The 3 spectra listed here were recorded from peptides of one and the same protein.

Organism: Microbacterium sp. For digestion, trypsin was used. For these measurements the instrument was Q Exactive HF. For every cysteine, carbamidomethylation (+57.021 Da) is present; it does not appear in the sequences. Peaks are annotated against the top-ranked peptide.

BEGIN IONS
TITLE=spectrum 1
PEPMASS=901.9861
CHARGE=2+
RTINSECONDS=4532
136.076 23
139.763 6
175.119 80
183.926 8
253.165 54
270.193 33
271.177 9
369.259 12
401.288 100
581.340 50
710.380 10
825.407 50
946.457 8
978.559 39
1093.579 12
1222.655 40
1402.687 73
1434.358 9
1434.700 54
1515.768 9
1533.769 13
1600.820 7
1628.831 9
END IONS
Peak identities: 175.119 -> y1, 401.288 -> y3, 978.559 -> y8, 1093.579 -> y9, 1222.655 -> y10, 1434.700 -> y12, 1533.769 -> y13, 270.193 -> b2, 369.259 -> b3, 581.340 -> b5, 710.380 -> b6, 825.407 -> b7, 1402.687 -> b12, 1515.768 -> b13, 1628.831 -> b14, 271.177 -> y2-NH3, 253.165 -> b2-NH3, 136.076 -> Y immonium
Likeliest peptide: LRVPDEDVTYVDLIR (0.99)

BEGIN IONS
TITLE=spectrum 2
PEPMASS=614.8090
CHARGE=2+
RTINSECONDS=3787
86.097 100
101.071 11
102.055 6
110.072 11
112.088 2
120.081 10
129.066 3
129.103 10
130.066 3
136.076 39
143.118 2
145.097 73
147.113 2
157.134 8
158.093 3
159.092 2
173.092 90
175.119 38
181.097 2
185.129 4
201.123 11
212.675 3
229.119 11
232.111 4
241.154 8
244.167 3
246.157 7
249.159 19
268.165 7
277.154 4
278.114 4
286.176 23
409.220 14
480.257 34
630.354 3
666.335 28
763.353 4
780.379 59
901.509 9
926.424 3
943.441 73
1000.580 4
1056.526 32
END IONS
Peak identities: 175.119 -> y1, 246.157 -> y2, 409.220 -> y3, 480.257 -> y4, 666.335 -> y5, 780.379 -> y6, 943.441 -> y7, 1056.526 -> y8, 173.092 -> b2, 286.176 -> b3, 158.093 -> y1-NH3, 763.353 -> y6-NH3, 926.424 -> y7-NH3, 268.165 -> b3-H2O, 145.097 -> a2, 157.134 -> int. AL-CO, 185.129 -> int. AL, 249.159 -> int. LY-CO, 277.154 -> int. LY, 278.114 -> int. YN, 86.097 -> L/I immonium, 112.088 -> R-NH3 immonium, 136.076 -> Y immonium, 159.092 -> W immonium
Likeliest peptide: TALYNWAYAR (0.99)

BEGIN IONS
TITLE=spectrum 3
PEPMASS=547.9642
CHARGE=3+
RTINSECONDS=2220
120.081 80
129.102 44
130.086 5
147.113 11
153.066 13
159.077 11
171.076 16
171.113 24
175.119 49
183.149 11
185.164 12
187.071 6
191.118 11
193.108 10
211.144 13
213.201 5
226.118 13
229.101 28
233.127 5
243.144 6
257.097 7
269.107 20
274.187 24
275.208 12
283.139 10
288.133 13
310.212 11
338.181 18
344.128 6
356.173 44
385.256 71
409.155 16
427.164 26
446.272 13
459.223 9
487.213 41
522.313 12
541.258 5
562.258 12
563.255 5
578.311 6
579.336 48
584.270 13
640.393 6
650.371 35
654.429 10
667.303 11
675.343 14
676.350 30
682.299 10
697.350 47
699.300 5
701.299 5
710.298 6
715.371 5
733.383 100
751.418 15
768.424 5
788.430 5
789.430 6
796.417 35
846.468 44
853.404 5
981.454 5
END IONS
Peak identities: 147.113 -> y1, 275.208 -> y2, 446.272 -> y4, 733.383 -> y7, 846.468 -> y8, 356.173 -> b3, 487.213 -> b4, 584.270 -> b5, 697.350 -> b6, 796.417 -> b7, 129.102 -> y1-H2O, 130.086 -> y1-NH3, 715.371 -> y7-H2O, 675.343 -> b13-H2O²⁺, 191.118 -> a2, 768.424 -> a7, 159.077 -> int. TG, 171.113 -> int. LG, 183.149 -> int. PL-CO, 187.071 -> int. GE, 211.144 -> int. PL, 229.101 -> int. MP, 243.144 -> int. NK, 269.107 -> int. HM, 310.212 -> int. PLV, 120.081 -> F immonium
Likeliest peptide: FAHMPLVLGETGNKK (0.99)

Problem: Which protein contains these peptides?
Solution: Glutamate--tRNA ligase (gltX, A0A4Y4B246, Microbacterium maritypicum).

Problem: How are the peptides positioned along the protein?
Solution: TALYNWAYAR (35-44), LRVPDEDVTYVDLIR (167-181), FAHMPLVLGETGNKK (253-267).

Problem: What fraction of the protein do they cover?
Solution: 8% (40 of 501 residues).